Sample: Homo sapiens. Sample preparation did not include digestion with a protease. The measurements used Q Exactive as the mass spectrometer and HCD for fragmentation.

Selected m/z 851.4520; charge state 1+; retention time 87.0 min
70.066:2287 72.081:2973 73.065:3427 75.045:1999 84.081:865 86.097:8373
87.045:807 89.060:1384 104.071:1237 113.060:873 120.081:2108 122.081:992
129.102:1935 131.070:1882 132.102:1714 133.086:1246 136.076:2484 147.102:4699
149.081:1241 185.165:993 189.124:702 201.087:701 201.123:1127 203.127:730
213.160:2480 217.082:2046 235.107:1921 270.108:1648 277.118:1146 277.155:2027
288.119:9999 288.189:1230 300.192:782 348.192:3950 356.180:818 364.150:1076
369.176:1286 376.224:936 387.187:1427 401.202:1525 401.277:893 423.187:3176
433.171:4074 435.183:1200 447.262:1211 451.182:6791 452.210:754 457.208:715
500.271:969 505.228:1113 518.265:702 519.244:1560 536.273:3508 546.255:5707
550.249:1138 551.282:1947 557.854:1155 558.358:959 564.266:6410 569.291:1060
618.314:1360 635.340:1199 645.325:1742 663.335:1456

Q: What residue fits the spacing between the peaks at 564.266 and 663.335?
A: The residue mass of valine (V) is 99.068, which matches the gap of 99.069.

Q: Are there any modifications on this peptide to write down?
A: No.

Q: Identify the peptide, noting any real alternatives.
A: {"SEAYLVGL": "90%"}

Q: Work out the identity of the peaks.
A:
y1: 132.102
y2: 189.124
y3: 288.189
y4: 401.277
b2: 217.082
b3: 288.119
b4: 451.182
b5: 564.266
b6: 663.335
b4-H2O: 433.171
b5-H2O: 546.255
b6-H2O: 645.325
a4: 423.187
a5: 536.273
a6: 635.340
LV-CO internal: 185.165
EA internal: 201.087
LV internal: 213.160
AY internal: 235.107
YL internal: 277.155
AYL internal: 348.192
EAY internal: 364.150
YLV internal: 376.224
AYLV internal: 447.262
Imm-V: 72.081
Imm-L/I: 86.097
Imm-Y: 136.076